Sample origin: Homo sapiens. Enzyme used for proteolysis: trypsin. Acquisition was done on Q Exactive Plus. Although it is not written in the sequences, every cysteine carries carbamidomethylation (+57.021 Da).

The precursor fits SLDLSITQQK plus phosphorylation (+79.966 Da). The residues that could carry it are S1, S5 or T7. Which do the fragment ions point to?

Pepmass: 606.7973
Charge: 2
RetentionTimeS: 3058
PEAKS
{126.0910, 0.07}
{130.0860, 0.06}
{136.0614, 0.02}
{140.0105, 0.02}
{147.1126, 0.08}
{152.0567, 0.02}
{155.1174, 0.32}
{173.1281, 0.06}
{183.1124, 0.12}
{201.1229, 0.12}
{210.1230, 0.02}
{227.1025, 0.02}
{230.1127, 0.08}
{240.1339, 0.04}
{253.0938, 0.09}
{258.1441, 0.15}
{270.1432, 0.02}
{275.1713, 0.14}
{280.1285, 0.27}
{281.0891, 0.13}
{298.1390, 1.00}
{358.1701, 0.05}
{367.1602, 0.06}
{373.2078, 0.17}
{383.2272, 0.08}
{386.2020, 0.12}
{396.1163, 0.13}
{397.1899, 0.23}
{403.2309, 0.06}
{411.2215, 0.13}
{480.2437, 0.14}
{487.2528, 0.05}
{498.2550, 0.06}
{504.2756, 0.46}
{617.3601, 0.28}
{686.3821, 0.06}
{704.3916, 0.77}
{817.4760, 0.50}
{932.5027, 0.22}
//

Fits S1, not S5: y6 at 704.3916, y7 at 817.4760 and y8 at 932.5027. There is a fit between y4 at 504.2756, y6 at 704.3916 and y7 at 817.4760 and S1, and none between y4 at 504.2756, y6 at 704.3916 and y7 at 817.4760 and T7. So it is S1: S[+79.9663]LDLSITQQK.

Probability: 99%
Matched peaks: 147.11 y1; 275.17 y2; 403.23 y3; 504.28 y4; 617.36 y5; 704.39 y6; 817.48 y7; 932.50 y8; 281.09 b2; 396.12 b3; 130.09 y1-NH3; 258.14 y2-NH3; 386.20 y3-NH3; 487.25 y4-NH3; 686.38 y6-H2O; 183.11 b2-H3PO4; 298.14 b3-H3PO4; 411.22 b4-H3PO4; 498.26 b5-H3PO4; 140.01 a1; 253.09 a2; 173.13 internal LS-CO; 201.12 internal LS; 230.11 internal TQ; 358.17 internal TQQ